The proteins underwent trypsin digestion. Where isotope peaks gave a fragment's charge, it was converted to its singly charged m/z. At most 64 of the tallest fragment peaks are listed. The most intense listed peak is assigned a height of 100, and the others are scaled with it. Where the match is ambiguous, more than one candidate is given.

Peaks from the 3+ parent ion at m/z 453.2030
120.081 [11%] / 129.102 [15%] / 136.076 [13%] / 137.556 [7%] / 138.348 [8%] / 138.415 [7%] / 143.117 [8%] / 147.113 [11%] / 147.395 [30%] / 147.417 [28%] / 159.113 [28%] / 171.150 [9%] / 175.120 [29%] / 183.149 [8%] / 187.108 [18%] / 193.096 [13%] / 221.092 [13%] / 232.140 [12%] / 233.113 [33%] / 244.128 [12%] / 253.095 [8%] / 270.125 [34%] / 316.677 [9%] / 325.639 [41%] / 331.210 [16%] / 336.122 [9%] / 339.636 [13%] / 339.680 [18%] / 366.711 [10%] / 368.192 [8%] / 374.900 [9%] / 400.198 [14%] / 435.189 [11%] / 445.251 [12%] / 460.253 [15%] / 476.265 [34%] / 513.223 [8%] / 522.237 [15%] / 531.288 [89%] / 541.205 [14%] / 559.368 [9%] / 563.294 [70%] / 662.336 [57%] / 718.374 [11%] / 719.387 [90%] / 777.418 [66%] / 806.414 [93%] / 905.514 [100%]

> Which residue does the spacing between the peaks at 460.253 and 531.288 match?
The difference is 71.035, which corresponds to alanine (A), residue mass 71.037.

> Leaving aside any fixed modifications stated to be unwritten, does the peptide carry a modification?
None.

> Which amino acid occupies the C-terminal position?
Arginine, i.e. R.

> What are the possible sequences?
QWEDHMAEVGR, 0.99

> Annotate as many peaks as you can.
| m/z | ion |
|---|---|
| 175.120 | y1 |
| 232.140 | y2 |
| 331.210 | y3 |
| 339.636 | b5-H2O(2+) |
| 400.198 | y7(2+) |
| 460.253 | y4 |
| 513.223 | y9-H2O(2+) |
| 522.237 | y9(2+) |
| 531.288 | y5 |
| 541.205 | b4-H2O |
| 662.336 | y6 |

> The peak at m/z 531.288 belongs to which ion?
The m/z 531.288 peak is y5, meaning the last 5 residues (AEVGR), charge 1+.

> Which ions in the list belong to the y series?
y1, y2, y3, y4, y5, y6, y7 and y9.